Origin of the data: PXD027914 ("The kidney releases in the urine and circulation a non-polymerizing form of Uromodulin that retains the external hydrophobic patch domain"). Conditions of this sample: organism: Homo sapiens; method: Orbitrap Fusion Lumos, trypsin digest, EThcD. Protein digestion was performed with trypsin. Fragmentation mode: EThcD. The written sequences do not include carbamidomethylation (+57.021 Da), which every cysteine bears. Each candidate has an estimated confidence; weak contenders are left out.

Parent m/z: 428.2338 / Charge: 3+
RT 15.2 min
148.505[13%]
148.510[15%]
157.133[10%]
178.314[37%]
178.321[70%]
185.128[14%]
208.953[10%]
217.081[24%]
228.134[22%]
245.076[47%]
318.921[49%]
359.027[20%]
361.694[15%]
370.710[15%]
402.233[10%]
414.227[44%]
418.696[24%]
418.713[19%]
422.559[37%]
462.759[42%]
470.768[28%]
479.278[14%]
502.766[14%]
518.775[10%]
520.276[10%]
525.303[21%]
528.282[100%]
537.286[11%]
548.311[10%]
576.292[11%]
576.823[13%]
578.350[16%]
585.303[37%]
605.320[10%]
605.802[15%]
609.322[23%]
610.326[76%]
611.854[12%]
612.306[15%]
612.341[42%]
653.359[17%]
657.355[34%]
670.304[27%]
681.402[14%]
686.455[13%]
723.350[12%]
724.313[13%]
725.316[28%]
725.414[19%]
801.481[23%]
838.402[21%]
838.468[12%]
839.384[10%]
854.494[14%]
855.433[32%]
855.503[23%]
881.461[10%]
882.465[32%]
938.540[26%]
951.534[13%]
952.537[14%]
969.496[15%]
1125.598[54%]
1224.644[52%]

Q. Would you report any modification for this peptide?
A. Nope.

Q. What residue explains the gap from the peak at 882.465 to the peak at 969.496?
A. The observed gap, 87.031, agrees with the residue mass of serine (S), 87.032.

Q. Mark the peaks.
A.
- 228.134: b(2)
- 370.710: y(7)²⁺
- 402.233: z(3)
- 414.227: y(8)²⁺
- 422.559: precursor-NH3³⁺
- 462.759: z(9)²⁺
- 470.768: y(9)²⁺
- 520.276: z(10)²⁺
- 528.282: y(10)²⁺
- 576.292: y(11)-H2O²⁺
- 585.303: y(11)²⁺
- 657.355: c(6)
- 881.461: c(9)-H
- 882.465: c(9)
- 969.496: c(10)
- 1125.598: c(11)

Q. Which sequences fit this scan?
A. {"LNDLSPAPGSRR": "99%"}